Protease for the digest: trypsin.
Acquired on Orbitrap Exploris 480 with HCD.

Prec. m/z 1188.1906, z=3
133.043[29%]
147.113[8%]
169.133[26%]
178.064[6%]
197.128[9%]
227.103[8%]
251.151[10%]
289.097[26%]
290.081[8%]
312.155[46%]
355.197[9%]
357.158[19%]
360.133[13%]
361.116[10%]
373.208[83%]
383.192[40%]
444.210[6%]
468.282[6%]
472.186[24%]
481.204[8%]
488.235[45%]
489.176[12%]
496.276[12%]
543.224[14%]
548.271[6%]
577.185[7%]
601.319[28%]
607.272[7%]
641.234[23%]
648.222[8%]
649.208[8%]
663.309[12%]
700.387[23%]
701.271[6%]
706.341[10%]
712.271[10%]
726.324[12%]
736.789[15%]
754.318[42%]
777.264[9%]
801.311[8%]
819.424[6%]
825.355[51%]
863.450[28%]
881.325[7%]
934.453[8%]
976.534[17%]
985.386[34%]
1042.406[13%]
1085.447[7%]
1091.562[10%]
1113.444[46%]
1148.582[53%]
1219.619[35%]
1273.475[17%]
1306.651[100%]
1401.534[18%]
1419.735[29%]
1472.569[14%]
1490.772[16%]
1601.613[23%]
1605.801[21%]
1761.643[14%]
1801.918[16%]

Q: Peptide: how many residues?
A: Number of residues: 32.

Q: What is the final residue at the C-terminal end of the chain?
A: Lysine (K).

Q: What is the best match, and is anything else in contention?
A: IHDDC[+57.0215]IAC[+57.0215]GAC[+57.0215]QAEC[+57.0215]PVDAISAGDIYVIDPEK [confident, 99%]

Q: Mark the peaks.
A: y(1) = 147.113, y(3) = 373.208, y(4) = 488.235, y(5) = 601.319, y(6) = 700.387, y(7) = 863.450, y(8) = 976.534, y(9) = 1091.562, y(10) = 1148.582, y(11) = 1219.619, y(12) = 1306.651, y(13) = 1419.735, y(14) = 1490.772, y(15) = 1605.801, y(17) = 1801.918, b(2) = 251.151, b(4) = 481.204, b(5) = 641.234, b(6) = 754.318, b(7) = 825.355, b(8) = 985.386, b(9) = 1042.406, b(10) = 1113.444, b(11) = 1273.475, b(12) = 1401.534, b(12)^2 = 701.271, b(13) = 1472.569, b(13)^2 = 736.789, b(14) = 1601.613, b(14)^2 = 801.311, b(15) = 1761.643, b(15)^2 = 881.325, y(3)-H2O = 355.197, a(6) = 726.324, a(10) = 1085.447, PV-CO internal = 169.133, PV internal = 197.128, PE internal = 227.103, C[+57.0215]Q internal = 289.097, EC[+57.0215] internal = 290.081, PVD internal = 312.155, C[+57.0215]PV internal = 357.158, AC[+57.0215]Q internal = 360.133, AEC[+57.0215] internal = 361.116, PVDA internal = 383.192, C[+57.0215]PVD internal = 472.186, C[+57.0215]QAE internal = 489.176, PVDAI internal = 496.276, imm(C(cam)) = 133.043

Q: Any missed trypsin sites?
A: Missed sites: 0.

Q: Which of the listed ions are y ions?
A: y1, y3, y4, y5, y6, y7, y8, y9, y10, y11, y12, y13, y14, y15 and y17.

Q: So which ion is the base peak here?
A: The ion observed at m/z 1306.651 is y(12). It represents the last 12 residues (SAGDIYVIDPEK), charge 1+.